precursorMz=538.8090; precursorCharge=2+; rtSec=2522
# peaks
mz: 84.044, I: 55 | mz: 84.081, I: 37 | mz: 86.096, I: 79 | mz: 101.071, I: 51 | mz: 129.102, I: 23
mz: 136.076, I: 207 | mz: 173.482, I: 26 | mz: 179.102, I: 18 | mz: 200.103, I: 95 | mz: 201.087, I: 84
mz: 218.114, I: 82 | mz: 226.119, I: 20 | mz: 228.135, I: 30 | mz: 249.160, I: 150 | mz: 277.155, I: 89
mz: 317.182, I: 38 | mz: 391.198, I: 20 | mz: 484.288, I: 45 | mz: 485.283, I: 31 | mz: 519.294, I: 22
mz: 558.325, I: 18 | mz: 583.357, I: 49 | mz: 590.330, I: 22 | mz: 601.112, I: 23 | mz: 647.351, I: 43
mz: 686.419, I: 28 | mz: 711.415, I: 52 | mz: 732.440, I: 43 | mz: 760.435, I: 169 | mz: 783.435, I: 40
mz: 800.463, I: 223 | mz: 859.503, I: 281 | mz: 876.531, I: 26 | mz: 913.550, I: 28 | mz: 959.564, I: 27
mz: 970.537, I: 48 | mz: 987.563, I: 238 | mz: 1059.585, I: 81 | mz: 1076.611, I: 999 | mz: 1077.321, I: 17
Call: YLNKAGIVQA (confidence 0.99)
Mods: none
Elemental formula: C49H81N13O14
Precursor error: +0.8 ppm
Intensity explained: 90%
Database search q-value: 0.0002
Neutral mass: 1075.603 Da
Order taken from the database: none
Peak labels: y2 = 218.11; y3 = 317.18; y6 = 558.33; y7 = 686.42; y8 = 800.46; y9 = 913.55; b2 = 277.16; b3 = 391.20; b4 = 519.29; b5 = 590.33; b6 = 647.35; b7 = 760.44; b8 = 859.50; b9 = 987.56; y2-H2O = 200.10; y2-NH3 = 201.09; y8-NH3 = 783.44; b9-NH3 = 970.54; b9-H2O^2 = 485.28; a2 = 249.16; a7 = 732.44; a9 = 959.56; p = 1076.61; internal LN = 228.14; imm Q-NH3 = 84.04; imm K-NH3 = 84.08; imm L/I = 86.10; imm Q = 101.07; imm Y = 136.08

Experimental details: The material is from Homo sapiens. The analysis was done without digesting the sample with a protease. Acquired on Orbitrap Fusion.